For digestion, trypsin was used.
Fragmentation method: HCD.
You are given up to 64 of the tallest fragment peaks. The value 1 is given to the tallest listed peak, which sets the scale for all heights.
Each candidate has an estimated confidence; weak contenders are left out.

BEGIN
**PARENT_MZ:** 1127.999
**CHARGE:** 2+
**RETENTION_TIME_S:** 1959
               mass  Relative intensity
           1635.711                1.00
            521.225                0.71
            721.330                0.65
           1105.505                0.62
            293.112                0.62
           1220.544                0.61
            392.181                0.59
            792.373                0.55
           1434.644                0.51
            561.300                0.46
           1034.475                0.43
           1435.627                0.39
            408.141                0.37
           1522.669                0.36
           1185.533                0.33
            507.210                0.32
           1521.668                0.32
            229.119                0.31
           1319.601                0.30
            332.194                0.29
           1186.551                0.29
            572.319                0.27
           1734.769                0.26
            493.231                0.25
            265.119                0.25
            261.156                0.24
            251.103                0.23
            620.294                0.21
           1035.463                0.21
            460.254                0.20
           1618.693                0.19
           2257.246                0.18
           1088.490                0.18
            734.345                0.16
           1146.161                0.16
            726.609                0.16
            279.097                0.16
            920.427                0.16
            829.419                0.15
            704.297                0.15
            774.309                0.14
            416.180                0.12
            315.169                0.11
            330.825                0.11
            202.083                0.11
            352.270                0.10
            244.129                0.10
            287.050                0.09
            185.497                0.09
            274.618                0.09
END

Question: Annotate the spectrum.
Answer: [(261.156, "y2 +NK"), (332.194, "y3 +A"), (460.254, "y4 +Q"), (561.300, "y5 +T"), (721.330, "y6 +C(+57.02)"), (792.373, "y7 +A"), (920.427, "y8 +Q"), (1034.475, "y9 +N"), (1105.505, "y10 +A"), (1220.544, "y11 +D"), (1319.601, "y12 +V"), (1434.644, "y13 +D"), (1521.668, "y14 +S"), (1635.711, "y15 +N"), (1734.769, "y16 +V"), (229.119, "b2 +LD"), (392.181, "b3 +Y"), (521.225, "b4 +E"), (620.294, "b5 +V"), (734.345, "b6 +N"), (1035.463, "b9 +SDV"), (244.129, "y2-NH3"), (315.169, "y3-NH3"), (704.297, "y6-NH3"), (1088.490, "y10-NH3"), (1618.693, "y15-NH3"), (493.231, "a4"), (202.083, "int. NS"), (251.103, "int. DY-CO"), (265.119, "int. YE-CO"), (279.097, "int. DY"), (293.112, "int. YE"), (408.141, "int. DYE"), (416.180, "int. VNSD"), (507.210, "int. DYEV"), (1522.669, "y14 isotope")]

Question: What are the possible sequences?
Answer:
1. LDYEVNSDVDANQAC(+57.02)TQANK [almost certain, 99%]

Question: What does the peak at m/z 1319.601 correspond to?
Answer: The peak at m/z 1319.601 comes from y12, that is, the last 12 residues (VDANQACTQANK), charge 1+.